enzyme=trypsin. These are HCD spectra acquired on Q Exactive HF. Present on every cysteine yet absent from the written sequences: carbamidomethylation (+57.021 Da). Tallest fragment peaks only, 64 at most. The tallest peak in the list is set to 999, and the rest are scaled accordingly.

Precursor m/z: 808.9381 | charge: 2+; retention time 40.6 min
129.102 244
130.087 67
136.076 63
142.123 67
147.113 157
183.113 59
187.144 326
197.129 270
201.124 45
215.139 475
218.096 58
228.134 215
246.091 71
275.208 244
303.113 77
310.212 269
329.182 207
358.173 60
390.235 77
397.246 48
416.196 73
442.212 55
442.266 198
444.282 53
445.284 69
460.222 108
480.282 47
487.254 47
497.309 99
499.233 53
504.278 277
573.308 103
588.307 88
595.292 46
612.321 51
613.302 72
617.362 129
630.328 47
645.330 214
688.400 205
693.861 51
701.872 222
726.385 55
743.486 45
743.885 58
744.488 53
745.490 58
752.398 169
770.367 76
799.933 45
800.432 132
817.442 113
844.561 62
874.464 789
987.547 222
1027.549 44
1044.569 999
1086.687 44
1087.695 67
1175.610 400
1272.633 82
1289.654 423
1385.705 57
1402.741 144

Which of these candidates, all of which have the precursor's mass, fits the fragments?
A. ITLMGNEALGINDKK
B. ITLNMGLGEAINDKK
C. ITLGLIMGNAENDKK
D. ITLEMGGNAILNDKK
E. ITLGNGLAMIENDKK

Answer: B

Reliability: high
Fragment annotation: 129.102 y1-H2O; 130.087 y1-NH3; 147.113 y1; 187.144 a2; 197.129 b2-H2O; 215.139 b2; 218.096 int. NM-CO; 228.134 int. LN; 246.091 int. NM; 275.208 y2; 303.113 int. NMG; 310.212 b3-H2O; 329.182 int. TLN; 358.173 int. NDK; 390.235 y3; 416.196 int. LNMG; 442.266 b4; 460.222 int. TLNM; 487.254 y4-NH3; 504.278 y4; 573.308 b5; 588.307 y11++; 612.321 b6-H2O; 613.302 b6-NH3; 617.362 y5; 630.328 b6; 645.330 y12++; 688.400 y6; 701.872 y13++; 726.385 b7-NH3; 743.885 y14-NH3++; 752.398 y14++; 799.933 prec-H2O++; 800.432 b8; 817.442 y7; 874.464 y8; 987.547 y9; 1027.549 y10-NH3; 1044.569 y10; 1175.610 y11; 1272.633 y12-NH3; 1289.654 y12; 1385.705 y13-NH3; 1402.741 y13